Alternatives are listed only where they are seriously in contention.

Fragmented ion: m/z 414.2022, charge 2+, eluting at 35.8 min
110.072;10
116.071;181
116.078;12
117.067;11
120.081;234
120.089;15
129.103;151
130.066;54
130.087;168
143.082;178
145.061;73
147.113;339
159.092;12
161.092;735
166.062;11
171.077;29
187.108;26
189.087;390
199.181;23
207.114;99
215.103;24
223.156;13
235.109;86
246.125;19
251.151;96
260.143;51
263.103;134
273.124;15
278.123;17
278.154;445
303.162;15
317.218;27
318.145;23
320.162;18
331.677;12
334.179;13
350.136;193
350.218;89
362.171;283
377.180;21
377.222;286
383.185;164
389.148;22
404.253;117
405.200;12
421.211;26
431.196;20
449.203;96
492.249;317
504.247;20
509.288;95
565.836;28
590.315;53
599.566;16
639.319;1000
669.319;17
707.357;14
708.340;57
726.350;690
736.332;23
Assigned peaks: {"imm. F": 120.081, "y(1)-H2O": 129.103, "y(1)-NH3": 130.087, "y(1)": 147.113, "a(2)": 161.092, "b(2)-H2O": 171.077, "int DV-CO": 187.108, "b(2)": 189.087, "int SF-CO": 207.114, "int DV": 215.103, "int SF": 235.109, "y(2)-H2O": 260.143, "int FD": 263.103, "y(2)": 278.154, "b(3)-H2O": 318.145, "y(5)²⁺": 320.162, "int SFD": 350.136, "int FDV": 362.171, "y(3)": 377.222, "parent-H2O²⁺": 405.200, "int SFDV": 449.203, "y(4)": 492.249, "y(5)": 639.319, "y(6)-H2O": 708.340, "y(6)": 726.350}
Best hit: TSFDVMK
Match probability: 99%
Alternative assignments: -
Modified residues: none
Calculated mass: 826.3895 Da
Precursor mass error: +0.4 ppm
Share of listed intensity explained: 79%
Cleavages seen: 6 of 6

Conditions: In terms of species, the sample is from Homo sapiens. Ion dissociation was performed by HCD.